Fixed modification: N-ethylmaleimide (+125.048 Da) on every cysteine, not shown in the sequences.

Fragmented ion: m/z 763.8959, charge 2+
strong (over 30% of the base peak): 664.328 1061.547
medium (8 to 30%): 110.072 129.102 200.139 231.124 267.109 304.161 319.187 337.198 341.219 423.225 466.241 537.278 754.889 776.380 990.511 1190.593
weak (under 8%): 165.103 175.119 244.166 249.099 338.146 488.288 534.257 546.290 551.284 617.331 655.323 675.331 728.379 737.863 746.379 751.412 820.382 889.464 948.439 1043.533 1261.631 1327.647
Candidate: AKHEATITELEER [0.99]
Mods: none
Calculated monoisotopic mass: 1525.7736 Da
Precursor error: +2.4 ppm
Explained intensity: 80%
Cleavages seen: 11 of 12
Precursor neutral mass: 1525.777 Da
Order not fixed by the main ion series: L10-E11
Labelled peaks: 175.12: y1; 304.16: y2; 546.29: y4; 675.33: y5; 776.38: y6; 889.46: y7; 990.51: y8; 1061.55: y9; 1190.59: y10; 1327.65: y11; 664.33: y11^2+; 728.38: y12^2+; 200.14: b2; 337.20: b3; 466.24: b4; 537.28: b5; 751.41: b7; 1043.53: y9-H2O; 655.32: y11-H2O^2+; 319.19: b3-H2O; 754.89: precursor-H2O^2+; 249.10: int(HE-H2O); 267.11: int(HE); 338.15: int(HEA); 110.07: immonium H

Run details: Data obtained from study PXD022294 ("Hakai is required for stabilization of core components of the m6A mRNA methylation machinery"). The sample comes from Drosophila melanogaster. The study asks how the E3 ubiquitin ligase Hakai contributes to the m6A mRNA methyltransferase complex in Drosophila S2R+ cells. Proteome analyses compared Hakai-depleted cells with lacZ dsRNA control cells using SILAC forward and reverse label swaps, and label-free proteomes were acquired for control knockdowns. Sample conditions: strain: S2R+; material: cells; genotype: control knockdown (lacZ dsRNA). The proteins had been digested by trypsin. Instrument used: Q Exactive Plus. Fragmentation used: HCD.